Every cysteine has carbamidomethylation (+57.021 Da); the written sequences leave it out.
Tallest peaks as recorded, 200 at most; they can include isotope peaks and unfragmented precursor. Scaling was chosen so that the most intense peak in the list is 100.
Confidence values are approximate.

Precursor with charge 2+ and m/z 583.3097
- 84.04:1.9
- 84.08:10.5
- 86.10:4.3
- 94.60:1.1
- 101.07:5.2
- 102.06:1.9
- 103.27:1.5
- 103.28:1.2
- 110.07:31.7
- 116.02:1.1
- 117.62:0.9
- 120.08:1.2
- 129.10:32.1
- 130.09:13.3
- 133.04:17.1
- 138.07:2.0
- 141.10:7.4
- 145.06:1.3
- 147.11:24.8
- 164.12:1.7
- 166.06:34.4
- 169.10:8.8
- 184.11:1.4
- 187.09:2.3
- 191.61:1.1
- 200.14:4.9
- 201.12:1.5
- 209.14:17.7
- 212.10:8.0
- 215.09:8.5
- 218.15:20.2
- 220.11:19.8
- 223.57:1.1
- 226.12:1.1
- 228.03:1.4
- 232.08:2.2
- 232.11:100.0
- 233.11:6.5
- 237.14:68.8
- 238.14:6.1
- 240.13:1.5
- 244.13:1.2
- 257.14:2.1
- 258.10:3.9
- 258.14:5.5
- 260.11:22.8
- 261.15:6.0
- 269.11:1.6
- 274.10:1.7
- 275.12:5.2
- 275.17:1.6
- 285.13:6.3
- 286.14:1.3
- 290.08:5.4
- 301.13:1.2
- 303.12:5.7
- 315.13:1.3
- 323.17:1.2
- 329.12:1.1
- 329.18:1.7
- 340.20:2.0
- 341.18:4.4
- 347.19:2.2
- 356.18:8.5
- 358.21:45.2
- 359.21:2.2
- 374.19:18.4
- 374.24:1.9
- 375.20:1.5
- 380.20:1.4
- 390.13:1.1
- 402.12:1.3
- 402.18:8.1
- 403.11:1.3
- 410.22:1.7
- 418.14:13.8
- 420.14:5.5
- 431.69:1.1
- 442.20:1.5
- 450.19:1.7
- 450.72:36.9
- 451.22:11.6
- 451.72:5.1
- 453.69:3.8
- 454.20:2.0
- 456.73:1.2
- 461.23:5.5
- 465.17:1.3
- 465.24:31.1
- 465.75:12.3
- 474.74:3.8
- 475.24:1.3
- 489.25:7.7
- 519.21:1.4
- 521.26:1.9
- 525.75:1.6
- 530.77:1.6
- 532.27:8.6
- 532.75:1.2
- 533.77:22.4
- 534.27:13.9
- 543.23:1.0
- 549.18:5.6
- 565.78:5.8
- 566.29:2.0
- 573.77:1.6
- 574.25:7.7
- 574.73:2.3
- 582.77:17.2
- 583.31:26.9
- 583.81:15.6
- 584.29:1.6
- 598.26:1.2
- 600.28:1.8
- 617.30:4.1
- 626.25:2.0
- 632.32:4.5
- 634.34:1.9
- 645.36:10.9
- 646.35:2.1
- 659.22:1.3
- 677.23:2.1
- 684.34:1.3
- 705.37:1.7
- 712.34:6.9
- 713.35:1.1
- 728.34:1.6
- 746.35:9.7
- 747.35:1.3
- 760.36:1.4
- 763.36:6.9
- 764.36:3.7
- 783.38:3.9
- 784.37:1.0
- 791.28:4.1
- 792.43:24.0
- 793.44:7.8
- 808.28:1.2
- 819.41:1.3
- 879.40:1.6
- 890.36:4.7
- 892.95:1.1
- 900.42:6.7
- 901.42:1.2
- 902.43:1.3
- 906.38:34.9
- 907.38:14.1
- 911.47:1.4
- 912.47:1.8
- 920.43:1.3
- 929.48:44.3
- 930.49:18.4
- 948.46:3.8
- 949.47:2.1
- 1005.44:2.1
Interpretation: VHHFLANEAK 0.99
Modified residues: none; Theoretical neutral mass: 1164.6040 Da; Backbone bonds with an ion: 9 of 9; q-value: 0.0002; From protein: 6-phosphogluconate dehydrogenase, decarboxylating (PSYICH_LOCUS13550, A0A9P0D8A9); Protein positions: 40-49; Taxon: Psylliodes chrysocephalus; Precursor neutral mass: 1164.605 Da
Peaks accounted for:
84.04: immonium E-H2O
84.08: immonium K-NH3
86.10: immonium L/I
102.06: immonium E
110.07: immonium H
120.08: immonium F
129.10: y_1-H2O+
130.09: y_1-NH3+
147.11: y_1+
200.14: y_2-H2O+
201.12: y_2-NH3+
209.14: a_2+
218.15: y_2+
237.14: b_2+
315.13: int ANE
329.18: y_3-H2O+
347.19: y_3+
356.18: b_3-H2O+
374.19: b_3+
375.20: b_3+ isotope
410.22: b_7++
456.73: y_8-NH3++
461.23: y_4+
465.24: y_8++
465.75: y_8++ isotope
474.74: b_8++
475.24: b_8++ isotope
521.26: b_4+
532.27: y_5+
533.77: y_9++
534.27: y_9++ isotope
583.31: p++
583.81: p++ isotope
634.34: b_5+
645.36: y_6+
646.35: y_6+ isotope
705.37: b_6+
792.43: y_7+
793.44: y_7+ isotope
911.47: y_8-H2O+
912.47: y_8-NH3+
929.48: y_8+
930.49: y_8+ isotope
948.46: b_8+
949.47: b_8+ isotope
Likely co-fragmented peptide: CVCEQMPNK/2 at m/z 583.24, with b_2+ 260.11, y_2+ 261.15, y_3+ 358.21, b_3+ 420.14, y_4+ 489.25, b_4+ 549.18, y_5+ 617.30, y_6+ 746.35, b_6+ 808.28, y_7+ 906.38, y_8+ 1005.44

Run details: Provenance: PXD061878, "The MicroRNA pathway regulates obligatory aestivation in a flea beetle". organism=Psylliodes chrysocephalus. Protease for the digest: trypsin. Instrument and fragmentation method: Q Exactive, HCD.